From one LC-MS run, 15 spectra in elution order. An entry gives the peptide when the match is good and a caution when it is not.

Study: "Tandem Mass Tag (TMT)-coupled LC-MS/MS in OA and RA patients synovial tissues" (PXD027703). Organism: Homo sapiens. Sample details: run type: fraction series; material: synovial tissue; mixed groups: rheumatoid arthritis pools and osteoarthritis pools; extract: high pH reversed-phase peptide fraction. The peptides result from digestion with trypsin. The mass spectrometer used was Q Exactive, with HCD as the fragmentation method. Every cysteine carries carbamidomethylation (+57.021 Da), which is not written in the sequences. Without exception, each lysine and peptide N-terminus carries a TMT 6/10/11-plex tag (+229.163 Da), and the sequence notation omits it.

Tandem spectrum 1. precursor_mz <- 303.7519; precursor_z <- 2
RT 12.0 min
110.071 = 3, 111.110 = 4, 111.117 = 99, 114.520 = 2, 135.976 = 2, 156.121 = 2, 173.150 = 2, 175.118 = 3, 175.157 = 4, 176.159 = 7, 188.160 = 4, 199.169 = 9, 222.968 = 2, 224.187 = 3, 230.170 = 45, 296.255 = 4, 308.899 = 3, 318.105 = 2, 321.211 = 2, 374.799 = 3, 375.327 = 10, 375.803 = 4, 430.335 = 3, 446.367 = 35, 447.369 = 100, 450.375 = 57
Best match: unknown

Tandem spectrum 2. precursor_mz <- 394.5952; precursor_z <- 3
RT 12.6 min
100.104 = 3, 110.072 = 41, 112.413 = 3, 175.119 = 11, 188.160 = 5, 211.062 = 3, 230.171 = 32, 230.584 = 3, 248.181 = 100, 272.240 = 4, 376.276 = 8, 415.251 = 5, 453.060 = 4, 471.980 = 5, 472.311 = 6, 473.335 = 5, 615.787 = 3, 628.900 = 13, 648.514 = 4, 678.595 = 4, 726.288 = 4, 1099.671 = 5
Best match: unidentified

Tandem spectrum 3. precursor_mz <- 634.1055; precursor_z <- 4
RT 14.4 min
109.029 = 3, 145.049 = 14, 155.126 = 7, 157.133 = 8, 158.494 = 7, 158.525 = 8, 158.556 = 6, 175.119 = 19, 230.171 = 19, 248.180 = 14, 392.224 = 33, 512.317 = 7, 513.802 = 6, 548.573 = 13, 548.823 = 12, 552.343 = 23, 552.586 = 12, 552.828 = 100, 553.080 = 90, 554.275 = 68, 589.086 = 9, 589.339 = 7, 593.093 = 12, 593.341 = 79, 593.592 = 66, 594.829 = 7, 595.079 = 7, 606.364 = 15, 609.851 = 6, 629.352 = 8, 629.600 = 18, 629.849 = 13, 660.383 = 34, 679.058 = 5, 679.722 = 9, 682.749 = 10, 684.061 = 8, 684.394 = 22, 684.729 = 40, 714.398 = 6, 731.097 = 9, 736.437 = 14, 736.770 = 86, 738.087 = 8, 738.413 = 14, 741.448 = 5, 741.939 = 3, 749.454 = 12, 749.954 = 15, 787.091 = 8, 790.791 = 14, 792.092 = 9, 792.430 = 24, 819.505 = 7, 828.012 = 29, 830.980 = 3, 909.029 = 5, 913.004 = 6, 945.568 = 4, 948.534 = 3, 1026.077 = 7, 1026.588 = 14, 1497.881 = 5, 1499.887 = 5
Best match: no peptide assigned

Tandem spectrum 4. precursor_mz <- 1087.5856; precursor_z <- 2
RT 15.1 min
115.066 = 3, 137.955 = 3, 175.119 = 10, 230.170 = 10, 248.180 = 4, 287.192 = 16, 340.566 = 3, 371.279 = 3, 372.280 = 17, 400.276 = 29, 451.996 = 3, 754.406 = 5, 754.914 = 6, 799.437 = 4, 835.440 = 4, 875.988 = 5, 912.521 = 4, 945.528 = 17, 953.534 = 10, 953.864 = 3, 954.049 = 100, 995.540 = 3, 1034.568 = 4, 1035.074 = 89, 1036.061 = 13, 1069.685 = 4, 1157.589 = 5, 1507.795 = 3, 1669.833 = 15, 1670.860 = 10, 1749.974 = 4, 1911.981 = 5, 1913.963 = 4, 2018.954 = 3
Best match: none found

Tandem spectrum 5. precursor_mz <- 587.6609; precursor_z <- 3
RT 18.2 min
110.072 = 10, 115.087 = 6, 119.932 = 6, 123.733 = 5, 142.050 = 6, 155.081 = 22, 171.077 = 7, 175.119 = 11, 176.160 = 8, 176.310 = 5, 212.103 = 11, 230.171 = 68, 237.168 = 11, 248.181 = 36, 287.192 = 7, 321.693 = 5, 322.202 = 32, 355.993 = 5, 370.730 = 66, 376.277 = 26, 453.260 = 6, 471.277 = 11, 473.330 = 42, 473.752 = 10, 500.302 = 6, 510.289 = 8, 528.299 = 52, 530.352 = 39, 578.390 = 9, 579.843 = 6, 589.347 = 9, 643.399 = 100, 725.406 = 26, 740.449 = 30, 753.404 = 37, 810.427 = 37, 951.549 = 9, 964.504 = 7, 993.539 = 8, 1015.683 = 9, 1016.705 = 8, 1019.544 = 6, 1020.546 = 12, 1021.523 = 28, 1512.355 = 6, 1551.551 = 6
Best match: none found

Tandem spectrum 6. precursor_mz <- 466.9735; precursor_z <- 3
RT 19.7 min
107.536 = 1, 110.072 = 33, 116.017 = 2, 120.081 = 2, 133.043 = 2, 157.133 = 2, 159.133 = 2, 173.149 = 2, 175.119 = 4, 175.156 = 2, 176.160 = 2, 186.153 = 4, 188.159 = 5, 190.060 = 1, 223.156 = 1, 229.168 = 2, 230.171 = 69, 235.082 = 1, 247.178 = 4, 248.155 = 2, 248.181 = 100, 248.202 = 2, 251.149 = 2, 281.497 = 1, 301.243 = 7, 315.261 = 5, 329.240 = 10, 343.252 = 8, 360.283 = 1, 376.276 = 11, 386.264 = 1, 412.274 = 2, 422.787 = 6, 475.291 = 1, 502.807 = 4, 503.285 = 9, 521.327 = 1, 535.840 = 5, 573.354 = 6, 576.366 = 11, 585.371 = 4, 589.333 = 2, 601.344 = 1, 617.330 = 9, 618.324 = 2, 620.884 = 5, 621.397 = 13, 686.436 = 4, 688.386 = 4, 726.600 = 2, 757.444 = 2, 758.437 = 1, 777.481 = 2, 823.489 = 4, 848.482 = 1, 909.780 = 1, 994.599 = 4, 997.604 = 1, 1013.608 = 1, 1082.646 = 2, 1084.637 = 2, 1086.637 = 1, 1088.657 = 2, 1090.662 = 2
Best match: unknown

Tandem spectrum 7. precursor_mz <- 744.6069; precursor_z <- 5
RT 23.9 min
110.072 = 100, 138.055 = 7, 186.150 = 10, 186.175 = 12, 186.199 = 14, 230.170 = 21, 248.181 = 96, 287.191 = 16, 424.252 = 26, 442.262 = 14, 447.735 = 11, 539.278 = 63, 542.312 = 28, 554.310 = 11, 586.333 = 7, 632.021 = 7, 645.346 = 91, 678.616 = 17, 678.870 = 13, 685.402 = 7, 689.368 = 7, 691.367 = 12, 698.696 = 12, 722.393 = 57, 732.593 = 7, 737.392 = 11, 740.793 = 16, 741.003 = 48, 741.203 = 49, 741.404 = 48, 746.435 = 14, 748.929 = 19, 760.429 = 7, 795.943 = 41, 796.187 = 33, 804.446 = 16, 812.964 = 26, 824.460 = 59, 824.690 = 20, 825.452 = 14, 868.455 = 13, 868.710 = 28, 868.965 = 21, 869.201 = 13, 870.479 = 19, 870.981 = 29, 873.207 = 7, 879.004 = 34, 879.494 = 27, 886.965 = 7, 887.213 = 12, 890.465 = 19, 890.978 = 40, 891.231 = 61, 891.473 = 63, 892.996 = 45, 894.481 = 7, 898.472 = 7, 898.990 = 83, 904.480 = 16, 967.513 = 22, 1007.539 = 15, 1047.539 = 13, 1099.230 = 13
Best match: unassigned

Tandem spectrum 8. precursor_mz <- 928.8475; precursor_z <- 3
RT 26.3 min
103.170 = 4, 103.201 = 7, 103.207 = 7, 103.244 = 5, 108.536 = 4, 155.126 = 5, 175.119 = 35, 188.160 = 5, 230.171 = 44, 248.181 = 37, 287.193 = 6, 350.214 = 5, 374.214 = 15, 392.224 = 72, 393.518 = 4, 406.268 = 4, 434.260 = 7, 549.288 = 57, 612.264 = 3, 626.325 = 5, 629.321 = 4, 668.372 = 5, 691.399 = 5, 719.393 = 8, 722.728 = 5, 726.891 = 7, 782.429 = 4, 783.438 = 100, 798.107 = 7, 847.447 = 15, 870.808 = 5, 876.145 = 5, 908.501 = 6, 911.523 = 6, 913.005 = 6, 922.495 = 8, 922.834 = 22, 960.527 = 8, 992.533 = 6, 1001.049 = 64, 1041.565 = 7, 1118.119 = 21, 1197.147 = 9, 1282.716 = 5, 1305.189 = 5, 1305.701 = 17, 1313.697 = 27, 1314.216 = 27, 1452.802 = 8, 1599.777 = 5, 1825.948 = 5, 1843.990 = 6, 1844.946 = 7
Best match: unknown

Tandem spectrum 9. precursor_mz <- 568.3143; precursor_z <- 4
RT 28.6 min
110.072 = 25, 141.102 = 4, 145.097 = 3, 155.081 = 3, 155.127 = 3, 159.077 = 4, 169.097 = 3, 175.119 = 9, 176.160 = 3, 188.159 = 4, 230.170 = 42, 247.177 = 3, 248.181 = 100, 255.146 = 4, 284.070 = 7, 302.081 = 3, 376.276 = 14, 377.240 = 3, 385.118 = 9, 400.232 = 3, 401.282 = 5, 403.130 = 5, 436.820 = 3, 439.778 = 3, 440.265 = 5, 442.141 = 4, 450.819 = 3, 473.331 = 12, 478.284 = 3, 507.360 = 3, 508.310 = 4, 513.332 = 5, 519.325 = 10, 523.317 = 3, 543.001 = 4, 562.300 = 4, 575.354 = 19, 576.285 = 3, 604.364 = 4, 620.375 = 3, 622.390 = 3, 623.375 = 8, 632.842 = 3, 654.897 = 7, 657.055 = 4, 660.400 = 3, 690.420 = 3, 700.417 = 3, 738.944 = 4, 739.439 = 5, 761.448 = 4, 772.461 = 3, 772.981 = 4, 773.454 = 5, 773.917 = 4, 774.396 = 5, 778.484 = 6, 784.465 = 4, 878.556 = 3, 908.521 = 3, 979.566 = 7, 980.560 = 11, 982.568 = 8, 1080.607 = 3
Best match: no peptide assigned

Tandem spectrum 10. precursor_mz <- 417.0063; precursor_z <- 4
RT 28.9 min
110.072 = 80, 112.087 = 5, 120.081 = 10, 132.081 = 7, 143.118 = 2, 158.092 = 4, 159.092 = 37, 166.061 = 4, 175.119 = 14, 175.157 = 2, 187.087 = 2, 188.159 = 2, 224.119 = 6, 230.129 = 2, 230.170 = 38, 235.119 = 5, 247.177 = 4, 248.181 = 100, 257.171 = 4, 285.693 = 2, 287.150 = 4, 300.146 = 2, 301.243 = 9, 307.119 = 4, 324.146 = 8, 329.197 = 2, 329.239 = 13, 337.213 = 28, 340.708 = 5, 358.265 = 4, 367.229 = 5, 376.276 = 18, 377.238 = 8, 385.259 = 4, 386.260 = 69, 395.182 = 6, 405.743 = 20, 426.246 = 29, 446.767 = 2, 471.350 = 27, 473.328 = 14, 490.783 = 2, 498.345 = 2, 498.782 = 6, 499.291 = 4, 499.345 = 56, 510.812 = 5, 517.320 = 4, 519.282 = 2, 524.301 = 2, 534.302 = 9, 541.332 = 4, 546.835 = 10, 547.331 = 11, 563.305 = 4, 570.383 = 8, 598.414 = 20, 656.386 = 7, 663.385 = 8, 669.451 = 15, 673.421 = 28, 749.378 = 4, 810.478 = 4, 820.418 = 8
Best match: unknown

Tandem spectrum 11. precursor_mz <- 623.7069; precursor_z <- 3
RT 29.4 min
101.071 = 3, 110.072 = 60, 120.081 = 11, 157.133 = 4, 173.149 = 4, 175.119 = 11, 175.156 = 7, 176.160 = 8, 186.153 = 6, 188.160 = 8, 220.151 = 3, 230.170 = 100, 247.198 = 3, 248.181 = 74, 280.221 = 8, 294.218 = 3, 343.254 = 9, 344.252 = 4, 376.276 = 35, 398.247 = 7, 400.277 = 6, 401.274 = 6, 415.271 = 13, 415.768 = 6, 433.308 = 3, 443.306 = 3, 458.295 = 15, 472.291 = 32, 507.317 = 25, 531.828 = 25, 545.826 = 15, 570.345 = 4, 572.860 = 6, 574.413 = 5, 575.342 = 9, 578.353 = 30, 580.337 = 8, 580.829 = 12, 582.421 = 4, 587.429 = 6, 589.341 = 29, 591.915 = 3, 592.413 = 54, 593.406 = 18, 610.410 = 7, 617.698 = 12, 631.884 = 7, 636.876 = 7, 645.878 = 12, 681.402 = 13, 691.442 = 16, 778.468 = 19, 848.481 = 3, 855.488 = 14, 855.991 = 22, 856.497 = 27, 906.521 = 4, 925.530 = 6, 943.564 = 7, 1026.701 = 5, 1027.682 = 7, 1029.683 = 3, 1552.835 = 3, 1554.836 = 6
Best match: none found

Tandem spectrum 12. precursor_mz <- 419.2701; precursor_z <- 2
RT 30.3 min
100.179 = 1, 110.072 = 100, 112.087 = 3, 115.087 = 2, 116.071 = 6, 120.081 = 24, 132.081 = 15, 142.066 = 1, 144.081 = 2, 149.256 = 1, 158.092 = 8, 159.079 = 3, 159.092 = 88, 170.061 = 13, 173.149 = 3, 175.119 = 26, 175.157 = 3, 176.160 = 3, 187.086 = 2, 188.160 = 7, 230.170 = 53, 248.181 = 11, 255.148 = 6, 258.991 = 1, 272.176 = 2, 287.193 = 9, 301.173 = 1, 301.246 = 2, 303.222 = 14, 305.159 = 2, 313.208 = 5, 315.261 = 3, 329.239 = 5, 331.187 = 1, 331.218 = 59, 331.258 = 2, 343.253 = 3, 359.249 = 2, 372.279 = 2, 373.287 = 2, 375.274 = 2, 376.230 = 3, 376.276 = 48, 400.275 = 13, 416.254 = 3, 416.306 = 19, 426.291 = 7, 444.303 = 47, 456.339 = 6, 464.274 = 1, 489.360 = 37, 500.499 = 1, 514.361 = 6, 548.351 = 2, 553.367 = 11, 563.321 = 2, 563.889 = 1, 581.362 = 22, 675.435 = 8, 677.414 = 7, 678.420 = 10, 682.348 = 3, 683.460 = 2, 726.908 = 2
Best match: unidentified

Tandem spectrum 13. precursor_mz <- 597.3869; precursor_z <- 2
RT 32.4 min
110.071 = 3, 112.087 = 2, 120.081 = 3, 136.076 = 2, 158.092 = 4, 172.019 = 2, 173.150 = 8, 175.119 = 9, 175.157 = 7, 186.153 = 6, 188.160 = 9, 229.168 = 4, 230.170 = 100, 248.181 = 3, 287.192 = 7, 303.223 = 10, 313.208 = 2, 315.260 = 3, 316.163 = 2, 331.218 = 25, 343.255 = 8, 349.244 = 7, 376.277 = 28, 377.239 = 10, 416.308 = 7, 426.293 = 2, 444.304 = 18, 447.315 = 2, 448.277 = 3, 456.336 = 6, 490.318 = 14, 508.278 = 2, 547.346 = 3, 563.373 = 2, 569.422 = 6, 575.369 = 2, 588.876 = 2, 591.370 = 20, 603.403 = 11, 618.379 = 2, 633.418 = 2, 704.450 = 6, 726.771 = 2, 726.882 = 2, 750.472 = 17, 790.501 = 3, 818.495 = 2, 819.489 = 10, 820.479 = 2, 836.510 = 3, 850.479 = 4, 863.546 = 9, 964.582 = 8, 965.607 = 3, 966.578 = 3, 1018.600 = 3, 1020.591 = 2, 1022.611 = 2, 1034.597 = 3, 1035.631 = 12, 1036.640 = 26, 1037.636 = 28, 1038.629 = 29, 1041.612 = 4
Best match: LFLFIRR
Certainty: very weak, 30%
Competing matches: IFIFLRR (very weak, 30%); IFIAGSK (very weak, 15%); something else (very weak, 25%)
Assigned peaks for the leading candidate: 175.119: y1, 331.218: y2, 444.304: y3, 591.370: y4, 704.450: y5, 343.255: b1, 490.318: b2, 603.403: b3, 750.472: b4, 863.546: b5, 158.092: y1-NH3, 313.208: y2-H2O, 426.293: y3-H2O, 315.260: a1, 588.876: precursor-NH3++, 112.087: Imm-R-NH3, 120.081: Imm-F, 230.170: tag ion

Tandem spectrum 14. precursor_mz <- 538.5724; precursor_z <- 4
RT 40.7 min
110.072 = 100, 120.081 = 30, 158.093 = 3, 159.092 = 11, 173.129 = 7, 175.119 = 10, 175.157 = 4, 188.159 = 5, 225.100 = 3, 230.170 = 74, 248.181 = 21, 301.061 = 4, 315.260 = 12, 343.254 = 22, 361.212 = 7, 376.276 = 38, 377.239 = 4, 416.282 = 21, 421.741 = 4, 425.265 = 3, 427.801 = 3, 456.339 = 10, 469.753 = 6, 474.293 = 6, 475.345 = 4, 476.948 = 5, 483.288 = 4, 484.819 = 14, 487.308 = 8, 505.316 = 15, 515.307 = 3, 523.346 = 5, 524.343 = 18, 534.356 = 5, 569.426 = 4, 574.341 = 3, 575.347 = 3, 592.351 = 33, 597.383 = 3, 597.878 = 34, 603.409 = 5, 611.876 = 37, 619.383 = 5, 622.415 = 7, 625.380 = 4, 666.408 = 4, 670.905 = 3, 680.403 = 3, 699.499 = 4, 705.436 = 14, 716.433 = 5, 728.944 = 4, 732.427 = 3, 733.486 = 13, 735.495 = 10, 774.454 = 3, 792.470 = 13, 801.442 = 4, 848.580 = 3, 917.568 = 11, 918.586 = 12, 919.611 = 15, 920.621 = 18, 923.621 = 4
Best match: MIKPFFHSLSEK
Certainty: very strong, 98%
Theoretical neutral mass: 2150.2531 Da; Explained intensity: 53%; Protein's organism: Homo sapiens
Assigned peaks: 376.276: y1, 505.316: y2, 592.351: y3, 705.436: y4, 792.470: y5, 361.212: b1, 474.293: b2, 416.282: b3++, 611.876: b6++, 680.403: b7++, 487.308: y2-H2O, 574.341: y3-H2O, 774.454: y5-H2O, 225.100: internal-HS, 110.072: Imm-H, 120.081: Imm-F, 230.170: tag ion

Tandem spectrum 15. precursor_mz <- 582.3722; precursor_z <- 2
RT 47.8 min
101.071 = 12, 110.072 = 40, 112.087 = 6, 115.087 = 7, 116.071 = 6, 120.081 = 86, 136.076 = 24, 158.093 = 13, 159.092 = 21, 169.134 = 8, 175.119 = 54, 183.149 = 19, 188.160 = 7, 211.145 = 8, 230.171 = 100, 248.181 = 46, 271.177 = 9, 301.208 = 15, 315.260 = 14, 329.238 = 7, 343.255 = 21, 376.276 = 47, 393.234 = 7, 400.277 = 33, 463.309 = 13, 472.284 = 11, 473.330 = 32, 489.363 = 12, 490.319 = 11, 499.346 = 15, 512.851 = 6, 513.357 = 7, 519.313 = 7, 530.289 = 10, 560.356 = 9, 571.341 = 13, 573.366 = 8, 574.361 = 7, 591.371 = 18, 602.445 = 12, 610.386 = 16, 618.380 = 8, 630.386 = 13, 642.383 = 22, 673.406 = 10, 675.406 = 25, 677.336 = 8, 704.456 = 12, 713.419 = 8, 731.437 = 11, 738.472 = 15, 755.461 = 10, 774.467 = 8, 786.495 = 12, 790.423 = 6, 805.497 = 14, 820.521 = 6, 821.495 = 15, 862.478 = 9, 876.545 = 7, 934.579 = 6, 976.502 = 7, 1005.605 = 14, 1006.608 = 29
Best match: LFTLTALR
Certainty: strong, 85%
Competing matches: something else (very weak, 15%)
Theoretical neutral mass: 1162.7277 Da; Explained intensity: 36%; Protein's organism: Homo sapiens
Assigned peaks: 175.119: y1, 573.366: y5, 821.495: y7, 343.255: b1, 490.319: b2, 591.371: b3, 704.456: b4, 805.497: b5, 876.545: b6, 158.093: y1-NH3, 271.177: y2-NH3, 315.260: a1, 112.087: Imm-R-NH3, 120.081: Imm-F, 230.171: tag ion